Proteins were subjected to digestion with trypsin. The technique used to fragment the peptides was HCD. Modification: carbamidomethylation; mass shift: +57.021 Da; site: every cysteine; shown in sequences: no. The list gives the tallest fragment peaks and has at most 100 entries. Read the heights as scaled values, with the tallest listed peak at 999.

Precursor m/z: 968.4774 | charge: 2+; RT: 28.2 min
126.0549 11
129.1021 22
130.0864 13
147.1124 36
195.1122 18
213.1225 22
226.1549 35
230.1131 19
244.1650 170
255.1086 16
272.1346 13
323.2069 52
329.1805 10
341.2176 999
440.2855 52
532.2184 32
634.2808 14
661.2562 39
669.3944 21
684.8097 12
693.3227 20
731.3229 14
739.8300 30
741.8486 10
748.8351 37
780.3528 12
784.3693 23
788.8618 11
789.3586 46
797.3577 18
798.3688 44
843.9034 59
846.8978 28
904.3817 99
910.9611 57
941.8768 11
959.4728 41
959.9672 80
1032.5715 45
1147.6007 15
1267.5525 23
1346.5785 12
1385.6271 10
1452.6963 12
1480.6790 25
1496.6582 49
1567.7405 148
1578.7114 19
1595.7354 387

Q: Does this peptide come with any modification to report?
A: None.

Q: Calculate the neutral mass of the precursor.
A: 1934.940 Da; that is (m/z − 1.00728) times 2.

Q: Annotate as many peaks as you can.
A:
  147.11 y1
  244.17 y2
  341.22 y3
  440.29 y4
  669.39 y6
  1032.57 y9
  1147.60 y10
  910.96 y15^2+
  272.13 b2
  532.22 b4
  661.26 b5
  789.36 b6
  904.38 b7
  1267.55 b10
  634.28 b10^2+
  684.81 b11^2+
  1496.66 b12
  748.84 b12^2+
  1595.74 b13
  798.37 b13^2+
  846.90 b14^2+
  129.10 y1-H2O
  130.09 y1-NH3
  226.15 y2-H2O
  323.21 y3-H2O
  255.11 b2-NH3
  739.83 b12-H2O^2+
  1578.71 b13-NH3
  1567.74 a13
  959.47 precursor-H2O^2+
  959.97 precursor-NH3^2+
  195.11 internal PP
  230.11 internal TQ
  329.18 internal VTQ

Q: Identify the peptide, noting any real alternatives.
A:
1. DRMEEKDYTVTQVPPK - confident

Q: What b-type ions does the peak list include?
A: b2, b4, b5, b6, b7, b10, b11, b12, b13 and b14.